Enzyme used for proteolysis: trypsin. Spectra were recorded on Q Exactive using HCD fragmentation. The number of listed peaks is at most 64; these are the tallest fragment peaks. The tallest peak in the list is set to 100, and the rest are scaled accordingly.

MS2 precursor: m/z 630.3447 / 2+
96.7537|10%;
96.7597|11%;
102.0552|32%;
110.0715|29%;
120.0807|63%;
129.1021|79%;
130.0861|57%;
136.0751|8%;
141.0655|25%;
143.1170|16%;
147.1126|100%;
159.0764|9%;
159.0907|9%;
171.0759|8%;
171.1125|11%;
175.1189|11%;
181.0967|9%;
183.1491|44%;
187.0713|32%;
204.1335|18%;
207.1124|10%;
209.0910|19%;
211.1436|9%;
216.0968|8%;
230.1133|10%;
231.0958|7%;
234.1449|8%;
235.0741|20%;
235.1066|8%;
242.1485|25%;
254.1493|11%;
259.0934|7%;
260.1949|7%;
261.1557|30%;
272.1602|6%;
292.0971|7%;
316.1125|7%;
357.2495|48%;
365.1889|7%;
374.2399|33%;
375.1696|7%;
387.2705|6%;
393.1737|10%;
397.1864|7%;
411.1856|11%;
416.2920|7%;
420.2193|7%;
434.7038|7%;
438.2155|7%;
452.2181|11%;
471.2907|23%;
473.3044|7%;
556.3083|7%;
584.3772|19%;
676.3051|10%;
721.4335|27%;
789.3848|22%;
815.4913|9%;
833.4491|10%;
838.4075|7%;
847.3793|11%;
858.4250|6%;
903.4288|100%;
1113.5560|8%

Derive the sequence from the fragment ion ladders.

The 2+ precursor at m/z 630.3447 corresponds to a neutral mass of 1258.675 Da.

Reading the y ions from the C-terminus, with water plus a proton (19.018) as the start:
y1 147.1126: +128.0948 = K
y2 260.1949: +113.0823 = L/I
y3 357.2495: +97.0546 = P
y4 471.2907: +114.0412 = N
y5 584.3772: +113.0865 = L/I
y6 721.4335: +137.0563 = H
Gap between the last y ion and the whole peptide (MH+): 538.25 = a stretch that the mass alone does not identify

The b ladder begins at 1.007 (a proton) and is read from the N-terminus:
b2 209.0910: +208.0837 = a gap (could be A + H, in either order)
b4 411.1856: +202.0946 = a gap (could be A + M, or T + T, in either order)
b6 676.3051: +265.1195 = a gap (could be H + Q, in either order)
b7 789.3848: +113.0797 = L/I
b8 903.4288: +114.0440 = N
b10 1113.5560: +210.1272 = a gap (could be L/I + P, in either order)
From the end of the b ladder to the whole peptide (MH+, less water): 128.12 = K

Given the precursor mass, the b ion at 411.1856 and the y ion at 721.4335 break bonds that are 128.07 apart: Q

Partial sequence: <gap 208.0837><gap 202.0946>QHLNPLK. L is written for L/I.

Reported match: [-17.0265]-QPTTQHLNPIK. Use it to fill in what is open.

208.0837: [-17.0265]-QP, 208.085 by calculation
202.0946: TT, 202.095 by calculation
Whole peptide: calculated 1258.667 Da, measured 1258.675.

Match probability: 90%
Explained peaks: immonium H at 110.07, y1-H2O at 129.10, y1-NH3 at 130.09, y1 at 147.11, a2 at 181.10, int(PI-CO) at 183.15, b2 at 209.09, int(PI) at 211.14, int(TQ) at 230.11, y2 at 260.19, y3 at 357.25, int(HLN) at 365.19, b4-H2O at 393.17, b4 at 411.19, b8^2+ at 452.22, y4 at 471.29, y5 at 584.38, b6 at 676.31, y6 at 721.43, b7 at 789.38, b8 at 903.43, b10 at 1113.56